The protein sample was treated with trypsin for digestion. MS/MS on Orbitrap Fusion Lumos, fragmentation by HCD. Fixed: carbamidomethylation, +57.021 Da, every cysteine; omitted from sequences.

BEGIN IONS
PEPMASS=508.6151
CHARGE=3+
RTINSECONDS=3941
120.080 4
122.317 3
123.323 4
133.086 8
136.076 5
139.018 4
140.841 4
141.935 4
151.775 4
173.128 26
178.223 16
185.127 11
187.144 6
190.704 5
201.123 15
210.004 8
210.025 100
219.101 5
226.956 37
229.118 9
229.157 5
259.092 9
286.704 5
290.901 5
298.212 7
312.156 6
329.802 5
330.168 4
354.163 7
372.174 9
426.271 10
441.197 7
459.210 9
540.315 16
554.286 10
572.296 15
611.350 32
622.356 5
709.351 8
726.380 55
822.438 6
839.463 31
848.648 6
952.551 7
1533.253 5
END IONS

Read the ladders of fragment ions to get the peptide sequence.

The precursor at m/z 508.6151, charge 3+, has a neutral mass of 1522.823 Da.

y ions: C-terminus first, starting mass water plus a proton (19.018):
y1 185.127: +166.109 = R(+10.01)
y2 298.212: +113.085 = L/I
y3 426.271: +128.059 = Q
y4 540.315: +114.044 = N
y5 611.350: +71.035 = A
y6 726.380: +115.030 = D
y7 839.463: +113.083 = L/I
y8 952.551: +113.088 = L/I
Remainder from the last y ion to MH+: 571.28 = a gap of unknown composition

In the b series, reading runs from the N-terminus and begins at a proton (1.007):
b2 201.123: +200.116 = perhaps L/I + S, or T + V (order unknown)
b3 330.168: +129.045 = E
b4 459.210: +129.042 = E
b5 572.296: +113.086 = L/I

Putting the steps together: [gap 200.116]EELLLDANQLR(+10.01). This is not a full sequence. L = Leu or Ile.

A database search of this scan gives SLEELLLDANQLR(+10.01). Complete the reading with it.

200.116 Da is SL, whose residues add up to 200.116.
Peptide mass: 1522.823 Da (calculated).

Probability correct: 0.99
Annotation: a(2) 173.128, y(1) 185.127, b(2) 201.123, int. LD 229.118, int. EE 259.092, y(2) 298.212, b(3)-H2O 312.156, b(3) 330.168, int. LEE 372.174, y(3) 426.271, b(4)-H2O 441.197, b(4) 459.210, y(4) 540.315, b(5)-H2O 554.286, b(5) 572.296, y(5) 611.350, y(6)-NH3 709.351, y(6) 726.380, y(7)-NH3 822.438, y(7) 839.463, y(8) 952.551